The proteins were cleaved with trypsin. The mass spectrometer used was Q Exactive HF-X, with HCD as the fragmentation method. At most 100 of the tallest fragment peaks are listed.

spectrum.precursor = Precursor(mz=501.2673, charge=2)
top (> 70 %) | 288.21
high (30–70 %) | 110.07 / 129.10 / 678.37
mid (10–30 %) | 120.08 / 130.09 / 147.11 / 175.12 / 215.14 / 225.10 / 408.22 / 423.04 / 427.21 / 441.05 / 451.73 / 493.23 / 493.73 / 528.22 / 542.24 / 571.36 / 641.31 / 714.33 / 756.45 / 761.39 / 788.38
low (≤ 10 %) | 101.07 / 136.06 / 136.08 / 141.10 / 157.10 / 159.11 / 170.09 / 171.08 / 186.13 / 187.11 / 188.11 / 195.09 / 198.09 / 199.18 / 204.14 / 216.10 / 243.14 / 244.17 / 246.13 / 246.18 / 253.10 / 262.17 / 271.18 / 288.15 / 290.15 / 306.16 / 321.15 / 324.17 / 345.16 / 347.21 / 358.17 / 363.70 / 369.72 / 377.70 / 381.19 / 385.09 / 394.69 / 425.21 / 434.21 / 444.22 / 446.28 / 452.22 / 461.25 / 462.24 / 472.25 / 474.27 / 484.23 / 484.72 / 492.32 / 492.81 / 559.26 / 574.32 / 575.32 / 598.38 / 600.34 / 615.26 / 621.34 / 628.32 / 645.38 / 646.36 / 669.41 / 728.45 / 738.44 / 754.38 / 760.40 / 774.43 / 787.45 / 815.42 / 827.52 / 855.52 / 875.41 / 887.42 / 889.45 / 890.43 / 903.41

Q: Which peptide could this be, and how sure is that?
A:
1. VSHGFADIR, firm

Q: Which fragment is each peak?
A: 288.21 is y2; 678.37 is y6; 110.07 is Imm-H; 408.22 is y7²⁺; 175.12 is y1; 120.08 is Imm-F; 451.73 is y8²⁺; 714.33 is b7; 306.16 is b3-H2O; 324.17 is b3; 621.34 is y5; 159.11 is a2; 187.11 is b2; 474.27 is y4; 271.18 is y2-NH3; 381.19 is b4
Probably co-isolated: IEDALNATR [z=2] - 243.14 is b2; 347.21 is y3; 358.17 is b3; 461.25 is y4; 645.38 is y6; 760.40 is y7; 889.45 is y8